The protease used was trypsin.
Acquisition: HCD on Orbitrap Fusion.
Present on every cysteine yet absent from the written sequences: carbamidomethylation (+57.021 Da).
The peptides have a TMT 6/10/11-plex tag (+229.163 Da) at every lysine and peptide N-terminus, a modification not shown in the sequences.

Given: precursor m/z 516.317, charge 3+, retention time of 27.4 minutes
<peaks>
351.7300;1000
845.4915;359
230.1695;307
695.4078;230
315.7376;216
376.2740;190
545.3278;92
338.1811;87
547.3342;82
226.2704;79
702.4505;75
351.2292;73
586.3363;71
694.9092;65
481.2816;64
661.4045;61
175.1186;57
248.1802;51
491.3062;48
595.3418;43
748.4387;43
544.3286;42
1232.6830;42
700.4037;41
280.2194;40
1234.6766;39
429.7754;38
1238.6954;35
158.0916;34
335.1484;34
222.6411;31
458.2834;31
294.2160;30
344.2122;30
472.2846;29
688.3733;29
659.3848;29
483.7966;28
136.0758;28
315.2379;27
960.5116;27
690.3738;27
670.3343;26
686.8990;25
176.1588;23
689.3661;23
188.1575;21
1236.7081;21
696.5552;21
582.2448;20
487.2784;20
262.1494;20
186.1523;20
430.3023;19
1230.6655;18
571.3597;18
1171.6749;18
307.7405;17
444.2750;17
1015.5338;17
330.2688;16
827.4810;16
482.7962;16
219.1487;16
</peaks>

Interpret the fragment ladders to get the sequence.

Neutral mass 1545.929 Da (precursor m/z 516.317, 3+).

y-ion series, C-terminus onward, starting at 19.018 (water plus a proton):
y1 376.2740: +357.2562 = K(+229.16)
y2 491.3062: +115.0322 = D
y4 661.4045: +170.0983 = tentatively A + V, or G + L/I, order unknown
y5 748.4387: +87.0342 = S
y6 845.4915: +97.0528 = P
y7 960.5116: +115.0201 = D
What is left from the last y ion to MH+: 586.42 = K(+229.16) with the terminal +229.16

b ladder (N-terminus first), start = proton (1.007):
b2 702.4505: +701.4432 = tentatively D + K(+229.16), after taking off the terminal +229.16, order unknown
b? 1171.6749: +469.2244 = a gap, not read here
The whole peptide (MH+ - H2O) lies 357.25 above the last b ion, matching K(+229.16)

Reading, N- to C-terminus: KDPS[170.0983]DK (unresolved stretches are given as masses).

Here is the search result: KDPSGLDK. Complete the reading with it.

170.0983: GL, 170.106 by calculation
The peptide's calculated mass is 1545.933 Da.

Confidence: 99%
Assigned peaks: b2 2+ 351.7300, y6 845.4915, whole tag 230.1695, y1 376.2740, b2 702.4505, b7 2+ 586.3363, y4 661.4045, y2 491.3062, y5 748.4387, b1 2+ 294.2160, b5 2+ 472.2846, y7 960.5116, b7 1171.6749, y6-H2O 827.4810